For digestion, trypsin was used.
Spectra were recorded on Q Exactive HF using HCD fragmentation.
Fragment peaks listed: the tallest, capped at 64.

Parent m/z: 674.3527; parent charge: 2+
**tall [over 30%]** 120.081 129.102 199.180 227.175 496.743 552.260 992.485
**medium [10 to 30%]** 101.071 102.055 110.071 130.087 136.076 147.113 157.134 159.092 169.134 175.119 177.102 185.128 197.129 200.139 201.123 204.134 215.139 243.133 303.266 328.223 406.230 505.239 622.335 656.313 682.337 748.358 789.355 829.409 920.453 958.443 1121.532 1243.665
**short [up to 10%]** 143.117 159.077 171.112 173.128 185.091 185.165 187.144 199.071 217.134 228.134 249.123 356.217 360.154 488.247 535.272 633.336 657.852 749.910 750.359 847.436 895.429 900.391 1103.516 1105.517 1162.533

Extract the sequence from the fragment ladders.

The neutral mass is 1346.691 Da for the 2+ precursor at m/z 674.3527.

y series from the C-terminal end, starting value H2O + H+ (19.018):
y1 147.113: +128.095 = K
y2 204.134: +57.021 = G
y4 505.239: +301.105 = a gap, perhaps D + W
y5 633.336: +128.097 = K
y6 748.358: +115.022 = D
y7 895.429: +147.071 = F
y8 992.485: +97.056 = P
y9 1121.532: +129.047 = E
MH+ minus the last y ion: 226.17 = maybe L/I + L/I

With a proton (1.007) as the starting point, the b ladder from the N-terminus reads:
b2 227.175: +226.168 = maybe L/I + L/I
b3 356.217: +129.042 = E

Combined: [226.168 Da]EPFDK[301.105 Da]GK. These steps give only the mass of each gap.

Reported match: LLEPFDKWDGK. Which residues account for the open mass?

226.168 = LL (calculated 226.168)
301.105 = WD (calculated 301.106)
Whole peptide: calculated 1346.687 Da, measured 1346.691.

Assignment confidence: secure, 99%
Identified fragments:
- 199.180: a2
- 120.081: imm. F
- 227.175: b2
- 992.485: y8
- 129.102: y1-H2O
- 496.743: y8 2+
- 552.260: y9-H2O 2+
- 204.134: y2
- 147.113: y1
- 1121.532: y9
- 102.055: imm. E
- 159.092: imm. W
- 328.223: a3
- 130.087: y1-NH3
- 789.355: internal PFDKWD
- 215.139: internal LE-CO
- 505.239: y4
- 243.133: internal LE
- 748.358: y6
- 360.154: internal PFD
- 356.217: b3
- 1103.516: y9-H2O
- 633.336: y5
- 895.429: y7
- 488.247: internal PFDK